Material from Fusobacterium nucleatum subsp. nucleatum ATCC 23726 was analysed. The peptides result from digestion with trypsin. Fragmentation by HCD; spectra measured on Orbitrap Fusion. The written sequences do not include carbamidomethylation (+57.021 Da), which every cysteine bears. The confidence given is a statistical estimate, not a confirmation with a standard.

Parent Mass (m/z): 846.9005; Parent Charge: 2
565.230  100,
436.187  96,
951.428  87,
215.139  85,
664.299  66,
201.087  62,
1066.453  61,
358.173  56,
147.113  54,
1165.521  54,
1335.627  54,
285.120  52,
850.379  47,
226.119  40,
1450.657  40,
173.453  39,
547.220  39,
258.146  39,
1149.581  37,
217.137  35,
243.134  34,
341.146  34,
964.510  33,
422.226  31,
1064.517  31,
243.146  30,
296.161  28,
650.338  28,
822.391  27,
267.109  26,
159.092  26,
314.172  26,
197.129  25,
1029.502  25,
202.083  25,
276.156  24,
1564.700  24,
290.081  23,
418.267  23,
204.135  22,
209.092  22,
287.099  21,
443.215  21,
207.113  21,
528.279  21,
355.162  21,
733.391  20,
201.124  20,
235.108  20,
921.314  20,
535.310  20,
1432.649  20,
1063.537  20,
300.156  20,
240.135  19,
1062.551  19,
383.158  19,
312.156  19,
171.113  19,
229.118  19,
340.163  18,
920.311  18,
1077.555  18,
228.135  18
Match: KNN(+0.98)GIVDTWVECEK
Posterior probability: 99%
PTMs: deamidation on N3; Calculated mass: 1691.7825 Da; Mass error: +2.3 ppm; Bonds covered: 12 of 13; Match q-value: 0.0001; Protein: Ribonuclease H1 N-terminal domain-containing protein (HMPREF0397_0074, D5RA39); Protein's organism: Fusobacterium nucleatum; Precursor neutral mass: 1691.786 Da
Fragment matches: 147.11 [y(1)]; 159.09 [Imm-W]; 171.11 [int GI]; 201.12 [int VE-CO]; 226.12 [b(2)-NH3]; 229.12 [int VE]; 243.15 [b(2)]; 258.15 [y(2)-H2O]; 276.16 [y(2)]; 287.10 [int NN(+0.98)G]; 290.08 [int EC]; 340.16 [b(3)-H2O]; 341.15 [b(3)-NH3]; 358.17 [b(3)]; 436.19 [y(3)]; 528.28 [b(5)]; 547.22 [y(4)-H2O]; 565.23 [y(4)]; 664.30 [y(5)]; 850.38 [y(6)]; 951.43 [y(7)]; 1029.50 [b(9)]; 1066.45 [y(8)]; 1165.52 [y(9)]; 1335.63 [y(11)]; 1432.65 [y(12)-H2O]; 1450.66 [y(12)]; 1564.70 [y(13)]